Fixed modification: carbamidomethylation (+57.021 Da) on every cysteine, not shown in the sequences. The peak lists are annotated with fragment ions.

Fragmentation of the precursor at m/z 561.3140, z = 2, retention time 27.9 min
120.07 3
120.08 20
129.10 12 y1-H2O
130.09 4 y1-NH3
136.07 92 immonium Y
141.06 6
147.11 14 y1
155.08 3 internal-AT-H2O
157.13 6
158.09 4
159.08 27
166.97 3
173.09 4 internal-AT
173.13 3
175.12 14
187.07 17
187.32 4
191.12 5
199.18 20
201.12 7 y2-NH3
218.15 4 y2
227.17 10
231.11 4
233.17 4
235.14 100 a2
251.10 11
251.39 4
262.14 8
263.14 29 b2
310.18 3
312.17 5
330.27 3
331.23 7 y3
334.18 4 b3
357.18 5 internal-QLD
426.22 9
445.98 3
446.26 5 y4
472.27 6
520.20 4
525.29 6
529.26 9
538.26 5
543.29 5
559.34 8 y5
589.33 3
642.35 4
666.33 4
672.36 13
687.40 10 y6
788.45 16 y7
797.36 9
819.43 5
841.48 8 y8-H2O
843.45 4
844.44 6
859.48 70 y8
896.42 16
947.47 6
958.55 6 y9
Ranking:
* YVATQLDIAK	99%
Modified residues: none
Chemical formula: C51H84N12O16
Theoretical neutral mass: 1120.6128 Da
Intensity explained: 58%
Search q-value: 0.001
Cleavage: one end was not made by the enzyme

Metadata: The protein sample was treated with trypsin for digestion. Instrument = Orbitrap Exploris 480; fragmentation = HCD.